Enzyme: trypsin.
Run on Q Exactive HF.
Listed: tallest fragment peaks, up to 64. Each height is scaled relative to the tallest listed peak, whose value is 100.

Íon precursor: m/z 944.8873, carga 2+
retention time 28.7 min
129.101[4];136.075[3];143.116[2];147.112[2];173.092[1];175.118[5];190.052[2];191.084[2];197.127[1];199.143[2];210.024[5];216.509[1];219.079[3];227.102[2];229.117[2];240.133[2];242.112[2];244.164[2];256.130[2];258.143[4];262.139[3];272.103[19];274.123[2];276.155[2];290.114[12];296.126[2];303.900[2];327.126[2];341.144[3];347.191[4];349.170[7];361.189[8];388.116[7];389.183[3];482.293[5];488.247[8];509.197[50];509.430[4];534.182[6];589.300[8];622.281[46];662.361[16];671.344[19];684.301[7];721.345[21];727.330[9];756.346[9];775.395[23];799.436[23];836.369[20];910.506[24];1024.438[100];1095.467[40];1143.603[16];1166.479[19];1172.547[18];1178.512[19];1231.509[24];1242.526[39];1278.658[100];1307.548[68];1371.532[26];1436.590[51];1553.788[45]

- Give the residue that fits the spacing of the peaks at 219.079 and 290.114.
  The difference is 71.035, which corresponds to alanine (A), residue mass 71.037.

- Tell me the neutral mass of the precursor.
  In daltons, 1887.760, from (m/z − 1.00728) × 2.

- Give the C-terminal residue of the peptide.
  The residue is lysine (K).

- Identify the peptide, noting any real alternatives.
  MSAVEEM(ox)AGMDVLC(cam)SDK [high]

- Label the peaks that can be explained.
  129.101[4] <y1-H2O>;136.075[3] <unknown>;143.116[2] <unknown>;147.112[2] <y1>;173.092[1] <unknown>;175.118[5] <unknown>;190.052[2] <unknown>;191.084[2] <a2>;197.127[1] <unknown>;199.143[2] <unknown>;210.024[5] <unknown>;216.509[1] <unknown>;219.079[3] <b2>;227.102[2] <unknown>;229.117[2] <unknown>;240.133[2] <SAV-H2O internal>;242.112[2] <unknown>;244.164[2] <unknown>;256.130[2] <unknown>;258.143[4] <SAV internal>;262.139[3] <y2>;272.103[19] <b3-H2O>;274.123[2] <unknown>;276.155[2] <unknown>;290.114[12] <b3>;296.126[2] <unknown>;303.900[2] <unknown>;327.126[2] <unknown>;341.144[3] <unknown>;347.191[4] <unknown>;349.170[7] <y3>;361.189[8] <a4>;388.116[7] <unknown>;389.183[3] <b4>;482.293[5] <unknown>;488.247[8] <unknown>;509.197[50] <y4>;509.430[4] <unknown>;534.182[6] <unknown>;589.300[8] <unknown>;622.281[46] <y5>;662.361[16] <unknown>;671.344[19] <unknown>;684.301[7] <unknown>;721.345[21] <y6>;727.330[9] <unknown>;756.346[9] <unknown>;775.395[23] <unknown>;799.436[23] <unknown>;836.369[20] <y7>;910.506[24] <unknown>;1024.438[100] <y9>;1095.467[40] <y10>;1143.603[16] <unknown>;1166.479[19] <unknown>;1172.547[18] <unknown>;1178.512[19] <y11-CH4SO>;1231.509[24] <unknown>;1242.526[39] <y11>;1278.658[100] <unknown>;1307.548[68] <y12-CH4SO>;1371.532[26] <y12>;1436.590[51] <y13-CH4SO>;1553.788[45] <unknown>

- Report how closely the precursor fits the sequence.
  The expected m/z is 944.8934, making the error -6.5 ppm.